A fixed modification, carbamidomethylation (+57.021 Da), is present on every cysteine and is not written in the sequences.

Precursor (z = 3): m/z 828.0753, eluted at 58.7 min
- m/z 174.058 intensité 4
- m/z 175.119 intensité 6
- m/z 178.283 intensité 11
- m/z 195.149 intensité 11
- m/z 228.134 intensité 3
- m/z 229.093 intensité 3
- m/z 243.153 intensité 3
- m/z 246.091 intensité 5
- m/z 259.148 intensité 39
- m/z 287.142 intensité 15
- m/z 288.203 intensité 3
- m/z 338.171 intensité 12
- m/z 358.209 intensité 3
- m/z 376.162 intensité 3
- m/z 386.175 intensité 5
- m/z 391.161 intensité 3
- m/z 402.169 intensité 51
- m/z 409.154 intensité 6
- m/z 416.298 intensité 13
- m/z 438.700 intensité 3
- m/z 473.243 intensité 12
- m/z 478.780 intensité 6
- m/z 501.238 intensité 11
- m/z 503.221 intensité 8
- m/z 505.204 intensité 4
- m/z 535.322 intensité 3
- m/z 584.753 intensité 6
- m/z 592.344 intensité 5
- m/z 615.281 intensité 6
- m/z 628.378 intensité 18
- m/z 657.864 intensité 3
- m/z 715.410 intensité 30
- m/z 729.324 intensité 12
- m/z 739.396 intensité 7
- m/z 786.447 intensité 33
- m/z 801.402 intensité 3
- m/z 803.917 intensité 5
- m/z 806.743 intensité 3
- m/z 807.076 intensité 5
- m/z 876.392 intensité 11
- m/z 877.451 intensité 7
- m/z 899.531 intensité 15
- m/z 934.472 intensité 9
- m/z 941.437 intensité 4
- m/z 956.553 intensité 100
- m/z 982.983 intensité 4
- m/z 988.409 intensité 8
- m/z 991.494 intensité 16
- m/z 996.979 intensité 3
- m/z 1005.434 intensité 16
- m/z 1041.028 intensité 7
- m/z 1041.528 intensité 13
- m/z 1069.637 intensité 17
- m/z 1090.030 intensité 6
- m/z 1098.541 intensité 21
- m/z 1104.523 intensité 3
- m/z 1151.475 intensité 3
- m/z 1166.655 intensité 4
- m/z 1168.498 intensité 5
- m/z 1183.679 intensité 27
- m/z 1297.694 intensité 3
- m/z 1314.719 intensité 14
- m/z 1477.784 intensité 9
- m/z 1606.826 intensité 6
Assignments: 174.058 [b1], 175.119 [y1], 228.134 [int(NI)], 229.093 [int(NN)], 246.091 [int(MN)], 259.148 [a2], 287.142 [b2], 288.203 [y2], 358.209 [y6++], 376.162 [int(NNF)], 391.161 [int(NFE)], 402.169 [b3], 409.154 [int(YMN)], 416.298 [y3], 473.243 [a4], 478.780 [y9++], 501.238 [b4], 505.204 [int(NNFE)], 535.322 [y10++], 592.344 [y11++], 615.281 [b5], 628.378 [y5], 657.864 [y12++], 715.410 [y6], 729.324 [b6], 739.396 [y13++], 786.447 [y7], 803.917 [y14++], 876.392 [b7], 877.451 [y15++], 899.531 [y8], 934.472 [y16++], 956.553 [y9], 982.983 [y17-NH3++], 988.409 [b8-NH3], 991.494 [y17++], 1005.434 [b8], 1041.028 [y18++], 1041.528 [y18++ 13C], 1069.637 [y10], 1090.030 [y19-NH3++], 1098.541 [y19++], 1151.475 [b9-NH3], 1166.655 [y11-NH3], 1168.498 [b9], 1183.679 [y11], 1297.694 [y12-NH3], 1314.719 [y12], 1477.784 [y13], 1606.826 [y14]
Leading candidate: (ac)-MLDVNNFEYMNIGLASPDKIR (99%)
Modifications: acetylation on the N-terminus
Chemical formula: C109H172N28O34S2
Monoisotopic mass: 2481.2032 Da
Intensity explained: 89%
Bond coverage: 19 of 20
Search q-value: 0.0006
Order not fixed by the main ion series: P17-D18

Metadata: Sample conditions: organism: Bacillus subtilis; material: purified RNA polymerase complex; genotype: RNAP from helD and rpoE (delta) deletion strain; treatment: none (RNAP alone); extract: SEC-enriched crosslinked peptides; fraction: SEC fraction 6. The enzyme used for digestion was trypsin. Instrument of acquisition: Orbitrap Fusion Lumos.